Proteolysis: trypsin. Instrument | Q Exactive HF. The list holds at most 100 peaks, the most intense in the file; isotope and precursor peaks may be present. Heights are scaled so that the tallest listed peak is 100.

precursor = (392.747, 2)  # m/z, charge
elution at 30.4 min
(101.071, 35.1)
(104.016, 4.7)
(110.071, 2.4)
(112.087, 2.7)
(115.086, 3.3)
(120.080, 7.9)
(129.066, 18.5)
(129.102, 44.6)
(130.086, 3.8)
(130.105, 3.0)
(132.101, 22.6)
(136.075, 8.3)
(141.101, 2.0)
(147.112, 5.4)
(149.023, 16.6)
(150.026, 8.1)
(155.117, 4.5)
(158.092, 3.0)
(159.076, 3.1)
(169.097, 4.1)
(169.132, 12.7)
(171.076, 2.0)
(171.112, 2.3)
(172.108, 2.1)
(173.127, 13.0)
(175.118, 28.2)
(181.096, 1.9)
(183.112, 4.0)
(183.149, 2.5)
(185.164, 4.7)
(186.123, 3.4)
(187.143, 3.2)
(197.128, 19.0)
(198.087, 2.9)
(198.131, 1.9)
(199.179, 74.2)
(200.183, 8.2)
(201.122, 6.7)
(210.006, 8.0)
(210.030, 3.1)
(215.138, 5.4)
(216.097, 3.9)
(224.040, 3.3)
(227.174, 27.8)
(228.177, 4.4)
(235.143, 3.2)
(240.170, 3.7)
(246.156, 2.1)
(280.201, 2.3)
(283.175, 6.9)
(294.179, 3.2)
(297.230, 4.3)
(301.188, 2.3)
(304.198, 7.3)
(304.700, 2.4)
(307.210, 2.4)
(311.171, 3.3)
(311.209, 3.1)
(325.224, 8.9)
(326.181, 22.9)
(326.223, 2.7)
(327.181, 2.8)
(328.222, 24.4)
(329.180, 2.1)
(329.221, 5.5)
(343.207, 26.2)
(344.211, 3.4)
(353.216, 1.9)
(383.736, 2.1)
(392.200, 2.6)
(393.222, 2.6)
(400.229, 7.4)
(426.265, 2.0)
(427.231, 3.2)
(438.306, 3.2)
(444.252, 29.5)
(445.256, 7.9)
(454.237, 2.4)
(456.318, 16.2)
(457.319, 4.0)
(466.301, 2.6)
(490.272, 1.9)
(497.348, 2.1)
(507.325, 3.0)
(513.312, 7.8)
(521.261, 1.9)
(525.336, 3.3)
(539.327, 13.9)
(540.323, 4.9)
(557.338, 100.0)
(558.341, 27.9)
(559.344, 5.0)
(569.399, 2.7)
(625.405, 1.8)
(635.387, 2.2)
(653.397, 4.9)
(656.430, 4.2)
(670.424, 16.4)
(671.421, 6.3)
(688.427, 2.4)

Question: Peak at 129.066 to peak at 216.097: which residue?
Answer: The match is serine (S): gap 87.031, residue mass 87.032.

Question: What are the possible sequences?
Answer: {"GASIKPVI": "probable"}

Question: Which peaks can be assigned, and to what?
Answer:
101.071,a2
129.066,b2
132.101,y1
198.087,b3-H2O
216.097,b3
301.188,a4
311.171,b4-H2O
328.222,y3
329.180,b4
438.306,y4-H2O
456.318,y4
457.319,y4 iso1
569.399,y5
625.405,a7
635.387,b7-H2O
653.397,b7
656.430,y6